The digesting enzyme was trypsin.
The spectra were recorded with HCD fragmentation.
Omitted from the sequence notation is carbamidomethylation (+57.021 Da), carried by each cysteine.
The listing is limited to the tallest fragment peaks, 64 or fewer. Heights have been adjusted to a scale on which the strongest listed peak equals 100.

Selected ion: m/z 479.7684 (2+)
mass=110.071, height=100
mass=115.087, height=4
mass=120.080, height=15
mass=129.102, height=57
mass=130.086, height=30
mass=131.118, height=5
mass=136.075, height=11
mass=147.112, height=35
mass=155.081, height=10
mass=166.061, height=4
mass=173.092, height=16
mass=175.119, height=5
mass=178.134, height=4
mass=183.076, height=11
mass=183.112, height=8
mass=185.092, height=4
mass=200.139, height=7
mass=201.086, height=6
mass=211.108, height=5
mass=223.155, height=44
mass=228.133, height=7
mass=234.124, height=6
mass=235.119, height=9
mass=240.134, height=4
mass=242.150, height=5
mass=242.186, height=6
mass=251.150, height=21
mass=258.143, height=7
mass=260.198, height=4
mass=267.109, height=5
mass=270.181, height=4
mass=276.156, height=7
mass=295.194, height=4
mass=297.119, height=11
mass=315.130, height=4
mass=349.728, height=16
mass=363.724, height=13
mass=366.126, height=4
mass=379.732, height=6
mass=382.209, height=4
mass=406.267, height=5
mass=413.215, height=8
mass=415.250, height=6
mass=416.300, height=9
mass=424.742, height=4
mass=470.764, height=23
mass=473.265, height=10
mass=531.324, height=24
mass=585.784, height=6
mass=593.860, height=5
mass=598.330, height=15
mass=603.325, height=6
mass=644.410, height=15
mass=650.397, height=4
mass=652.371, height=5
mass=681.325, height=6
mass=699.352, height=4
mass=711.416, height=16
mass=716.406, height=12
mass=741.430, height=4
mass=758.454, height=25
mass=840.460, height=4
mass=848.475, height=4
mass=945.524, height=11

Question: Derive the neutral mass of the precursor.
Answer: The value is 957.522 Da, the product of (m/z − 1.00728) and 2.

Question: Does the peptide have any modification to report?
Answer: No modifications to list.

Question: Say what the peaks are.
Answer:
m/z 129.102: y1-H2O
m/z 130.086: y1-NH3
m/z 147.112: y1
m/z 173.092: a2
m/z 183.076: b2-H2O
m/z 201.086: b2
m/z 242.186: y2-H2O
m/z 260.198: y2
m/z 297.119: b3-H2O
m/z 315.130: b3
m/z 379.732: y6^2+
m/z 415.250: y7^2+
m/z 416.300: y3
m/z 470.764: precursor-H2O^2+
m/z 531.324: y4
m/z 644.410: y5
m/z 681.325: b6-H2O
m/z 699.352: b6
m/z 741.430: y6-NH3
m/z 758.454: y6

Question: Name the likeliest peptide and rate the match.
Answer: {"EANIDRIK": 0.99}

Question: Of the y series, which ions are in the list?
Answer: y1, y2, y3, y4, y5, y6 and y7.

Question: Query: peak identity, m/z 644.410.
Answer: Identity of m/z 644.410: y5 - the last 5 residues (IDRIK), charge 1+.

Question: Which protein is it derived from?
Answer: Guanine nucleotide-binding protein G(I)/G(S)/G(O) subunit gamma-2 (GNG2, P59768, Homo sapiens), residues 22 to 29.

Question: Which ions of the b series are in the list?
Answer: b2, b3 and b6.